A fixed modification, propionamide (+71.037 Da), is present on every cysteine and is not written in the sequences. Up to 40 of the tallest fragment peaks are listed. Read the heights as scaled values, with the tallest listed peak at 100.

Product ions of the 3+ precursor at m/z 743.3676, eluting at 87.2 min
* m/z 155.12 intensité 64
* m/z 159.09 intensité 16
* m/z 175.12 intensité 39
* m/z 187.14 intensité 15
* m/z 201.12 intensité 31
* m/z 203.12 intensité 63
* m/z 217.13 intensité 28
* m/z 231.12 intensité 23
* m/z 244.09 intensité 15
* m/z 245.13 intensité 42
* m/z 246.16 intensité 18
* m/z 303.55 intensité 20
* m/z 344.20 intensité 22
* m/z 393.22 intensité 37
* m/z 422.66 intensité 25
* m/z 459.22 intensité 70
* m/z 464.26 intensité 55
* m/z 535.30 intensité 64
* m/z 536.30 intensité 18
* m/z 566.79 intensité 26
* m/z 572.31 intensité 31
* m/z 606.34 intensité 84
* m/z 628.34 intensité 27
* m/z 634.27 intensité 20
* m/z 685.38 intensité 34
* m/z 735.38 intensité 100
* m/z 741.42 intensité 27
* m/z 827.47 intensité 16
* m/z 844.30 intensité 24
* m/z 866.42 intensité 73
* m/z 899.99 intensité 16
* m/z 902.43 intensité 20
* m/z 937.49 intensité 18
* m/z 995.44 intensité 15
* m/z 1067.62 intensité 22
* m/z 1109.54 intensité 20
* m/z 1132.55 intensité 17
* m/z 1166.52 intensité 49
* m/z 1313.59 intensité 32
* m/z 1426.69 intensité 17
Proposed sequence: VMPFVDILFGNEMEAAAFAR (confidence 99%)
PTMs: none
Protein match: Adenosine kinase (ADK, A0AAA9TAD8)
Observed mass: 2227.081 Da
Marked peaks: 175.12 y1, 246.16 y2, 393.22 y3, 464.26 y4, 535.30 y5, 606.34 y6, 735.38 y7, 866.42 y8, 1166.52 y11, 1313.59 y12, 1426.69 y13, 231.12 b2, 203.12 a2, 217.13 internal PF-CO, 244.09 internal NE, 245.13 internal PF, 344.20 internal PFV, 459.22 internal PFVD, 572.31 internal PFVDI

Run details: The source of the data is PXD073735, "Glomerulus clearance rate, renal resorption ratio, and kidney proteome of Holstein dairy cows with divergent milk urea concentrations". Sample species: Bos taurus. The sample: strain: German Holstein; material: kidney cortex and medulla; medium: total mixed ration, 15% crude protein. Cleaved with trypsin. The instrument was Q Exactive HF.